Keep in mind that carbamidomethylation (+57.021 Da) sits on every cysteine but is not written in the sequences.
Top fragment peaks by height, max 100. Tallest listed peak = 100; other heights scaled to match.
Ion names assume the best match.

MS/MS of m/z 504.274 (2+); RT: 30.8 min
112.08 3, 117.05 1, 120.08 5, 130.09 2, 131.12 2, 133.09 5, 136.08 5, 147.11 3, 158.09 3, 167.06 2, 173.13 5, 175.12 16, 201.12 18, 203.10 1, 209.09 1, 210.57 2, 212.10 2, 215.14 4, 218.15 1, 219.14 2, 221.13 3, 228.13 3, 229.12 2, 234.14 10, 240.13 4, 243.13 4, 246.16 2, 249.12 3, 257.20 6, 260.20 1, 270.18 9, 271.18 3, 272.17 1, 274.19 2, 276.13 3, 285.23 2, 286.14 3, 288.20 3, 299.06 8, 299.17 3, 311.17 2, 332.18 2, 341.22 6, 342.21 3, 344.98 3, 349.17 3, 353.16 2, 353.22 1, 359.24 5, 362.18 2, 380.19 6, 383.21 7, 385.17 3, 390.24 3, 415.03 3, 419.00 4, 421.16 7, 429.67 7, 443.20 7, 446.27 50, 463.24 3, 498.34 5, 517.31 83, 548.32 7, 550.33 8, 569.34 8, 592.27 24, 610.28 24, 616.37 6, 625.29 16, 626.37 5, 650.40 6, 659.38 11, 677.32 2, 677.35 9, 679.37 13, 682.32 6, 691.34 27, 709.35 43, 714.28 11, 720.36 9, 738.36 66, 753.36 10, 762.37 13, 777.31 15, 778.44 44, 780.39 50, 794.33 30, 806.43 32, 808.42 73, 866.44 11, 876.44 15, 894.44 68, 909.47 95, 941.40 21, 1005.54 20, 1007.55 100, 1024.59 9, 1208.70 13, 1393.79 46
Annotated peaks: 147.11 is y1; 234.14 is y2; 349.17 is y3; 625.29 is y5; 738.36 is y6; 894.44 is y7; 270.18 is b2; 659.38 is b5; 130.09 is y1-NH3; 720.36 is y6-H2O; 876.44 is y7-H2O; 120.08 is immonium F
Best candidate: LK(fo)LEFDSK
How sure: very likely
Mods: formylation on K2
Calculated monoisotopic mass: 1006.5335 Da
Explained intensity: 16%
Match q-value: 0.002
Precursor neutral mass: 1006.533 Da

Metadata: The analysed material came from Chlamydomonas reinhardtii. The proteins had been digested by trypsin. The instrument in this experiment was Q Exactive HF.